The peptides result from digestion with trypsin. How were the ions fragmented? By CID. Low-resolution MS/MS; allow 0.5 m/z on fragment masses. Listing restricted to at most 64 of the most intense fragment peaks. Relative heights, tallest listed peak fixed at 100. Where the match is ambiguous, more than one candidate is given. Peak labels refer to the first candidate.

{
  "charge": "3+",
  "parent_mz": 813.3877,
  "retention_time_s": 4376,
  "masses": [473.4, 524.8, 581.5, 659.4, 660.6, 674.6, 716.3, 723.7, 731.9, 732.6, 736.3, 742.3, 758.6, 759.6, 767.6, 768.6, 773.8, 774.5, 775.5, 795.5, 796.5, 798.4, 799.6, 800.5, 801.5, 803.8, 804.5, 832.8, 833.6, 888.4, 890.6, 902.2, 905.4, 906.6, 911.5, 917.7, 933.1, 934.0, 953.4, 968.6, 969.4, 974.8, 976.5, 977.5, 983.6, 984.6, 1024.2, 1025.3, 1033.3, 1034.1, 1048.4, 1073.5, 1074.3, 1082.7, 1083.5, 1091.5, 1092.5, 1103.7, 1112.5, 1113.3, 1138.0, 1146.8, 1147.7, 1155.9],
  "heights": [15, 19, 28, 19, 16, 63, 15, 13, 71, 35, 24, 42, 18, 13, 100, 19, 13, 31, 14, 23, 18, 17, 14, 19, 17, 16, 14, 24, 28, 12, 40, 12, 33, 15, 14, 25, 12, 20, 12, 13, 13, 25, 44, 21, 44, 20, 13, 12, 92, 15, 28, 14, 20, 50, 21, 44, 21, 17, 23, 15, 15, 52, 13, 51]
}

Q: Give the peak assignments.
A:
m/z 473.4: y4+
m/z 659.4: y6+ +SV
m/z 774.5: y7+ +D
m/z 905.4: y8+ +M
m/z 976.5: y9+ +A
m/z 1091.5: y10+ +D
m/z 953.4: y16++
m/z 1074.3: y19++ +GNA
m/z 1155.9: y20++ +Y
m/z 1048.4: b9+
m/z 524.8: b9++
m/z 581.5: b10++ +L
m/z 674.6: b11++ +W
m/z 731.9: b12++ +D
m/z 767.6: b13++ +A
m/z 832.8: b14++ +M
m/z 890.6: b15++ +D
m/z 934.0: b16++ +S
m/z 983.6: b17++ +V
m/z 1033.3: b18++ +V
m/z 1082.7: b19++ +V
m/z 1146.8: b20++ +Q
m/z 888.4: y8-NH3+
m/z 775.5: y7+ 13C
m/z 906.6: y8+ 13C
m/z 977.5: y9+ 13C
m/z 1092.5: y10+ 13C

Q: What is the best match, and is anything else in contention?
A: {"KYGNAFHDDLWDAMDSVVVQK": "99%"}

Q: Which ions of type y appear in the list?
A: y4, y6, y7, y8, y9, y10, y16, y19 and y20.

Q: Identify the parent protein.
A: Aminopeptidase N (A0A8W8MFB7), residues 3223 to 3243 (other genes whose proteins hold it: 1).

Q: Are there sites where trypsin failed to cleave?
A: 1, on the C-terminal side of K1.

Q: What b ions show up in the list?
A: b9, b10, b11, b12, b13, b14, b15, b16, b17, b18, b19 and b20.